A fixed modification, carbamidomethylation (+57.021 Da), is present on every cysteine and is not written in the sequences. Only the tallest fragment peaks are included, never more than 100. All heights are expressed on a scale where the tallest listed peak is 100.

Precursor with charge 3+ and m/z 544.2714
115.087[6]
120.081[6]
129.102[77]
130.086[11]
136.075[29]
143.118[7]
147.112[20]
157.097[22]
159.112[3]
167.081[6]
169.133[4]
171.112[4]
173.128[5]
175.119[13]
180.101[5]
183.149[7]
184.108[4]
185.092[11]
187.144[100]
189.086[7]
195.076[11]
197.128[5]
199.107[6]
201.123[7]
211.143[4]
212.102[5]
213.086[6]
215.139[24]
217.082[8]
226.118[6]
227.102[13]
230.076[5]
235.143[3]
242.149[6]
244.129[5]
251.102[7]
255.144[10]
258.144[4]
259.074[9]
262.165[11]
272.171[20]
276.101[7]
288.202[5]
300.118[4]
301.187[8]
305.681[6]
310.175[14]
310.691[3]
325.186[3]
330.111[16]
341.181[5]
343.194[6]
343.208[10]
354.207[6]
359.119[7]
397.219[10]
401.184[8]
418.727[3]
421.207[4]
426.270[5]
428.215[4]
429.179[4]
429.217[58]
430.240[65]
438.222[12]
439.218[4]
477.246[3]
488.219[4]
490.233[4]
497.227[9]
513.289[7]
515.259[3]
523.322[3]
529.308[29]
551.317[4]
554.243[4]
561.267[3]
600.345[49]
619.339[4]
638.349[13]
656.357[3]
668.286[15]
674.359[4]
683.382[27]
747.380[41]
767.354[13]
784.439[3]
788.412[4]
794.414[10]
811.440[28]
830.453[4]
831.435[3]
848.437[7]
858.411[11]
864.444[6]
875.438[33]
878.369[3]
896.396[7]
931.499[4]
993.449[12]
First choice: SPDKPLPEVNDEYK, probability 0.99
Modifications: none | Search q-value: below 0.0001 | From protein: Small RNA binding exonuclease protection factor La (SSB, A0A671YSQ5) | Residues: 90-103 | Species: Sparus aurata | Observed mass: 1629.792 Da
Fragment ions: 129.102 (y1-H2O+), 130.086 (y1-NH3+), 136.075 (immonium Y), 147.112 (y1+), 157.097 (a2+), 167.081 (b2-H2O+), 185.092 (b2+), 300.118 (b3+), 310.175 (y2+), 421.207 (y3-H2O+), 428.215 (b4+), 439.218 (y3+), 488.219 (y8-H2O++), 497.227 (y8++), 515.259 (y13+++), 554.243 (y4+), 638.349 (b6+), 668.286 (y5+), 767.354 (y6+), 864.444 (b8+), 896.396 (y7+), 993.449 (y8+)

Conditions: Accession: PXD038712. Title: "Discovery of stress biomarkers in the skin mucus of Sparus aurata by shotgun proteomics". The analysed material came from Sparus aurata. Experimental condition: material: skin mucus; treatment: hypoxia. Cleaved with trypsin. Instrument used: Q Exactive.